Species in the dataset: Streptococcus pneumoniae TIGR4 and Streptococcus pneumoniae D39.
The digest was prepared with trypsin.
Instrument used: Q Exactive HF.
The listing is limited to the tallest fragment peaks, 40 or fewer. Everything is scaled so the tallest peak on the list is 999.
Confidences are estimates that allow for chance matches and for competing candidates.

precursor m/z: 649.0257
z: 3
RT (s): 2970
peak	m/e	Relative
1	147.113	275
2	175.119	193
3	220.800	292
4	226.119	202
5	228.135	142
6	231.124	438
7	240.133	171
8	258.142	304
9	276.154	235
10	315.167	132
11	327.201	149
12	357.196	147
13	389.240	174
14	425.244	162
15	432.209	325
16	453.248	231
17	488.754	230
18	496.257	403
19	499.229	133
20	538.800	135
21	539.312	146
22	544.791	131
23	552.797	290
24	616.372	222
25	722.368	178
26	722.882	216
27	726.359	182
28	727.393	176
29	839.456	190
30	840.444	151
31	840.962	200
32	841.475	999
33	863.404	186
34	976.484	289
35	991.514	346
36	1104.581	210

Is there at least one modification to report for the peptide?
No modification to report.

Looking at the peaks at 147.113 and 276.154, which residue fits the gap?
Subtraction gives 129.041, which matches the residue mass of glutamate (E) (129.043).

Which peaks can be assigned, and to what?
y8 841.475, b8++ 496.257, b8 991.514, y2-H2O 258.142, b9++ 552.797, y1 147.113, y2 276.154, y6 616.372, b9 1104.581, internal PQ 226.119, b13++ 722.368, y7-NH3 727.393, y3 389.240, y15++ 840.444, internal GGI 228.135

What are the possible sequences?
KHQRPTNELPQGGIIEK
How sure: almost certain, 99%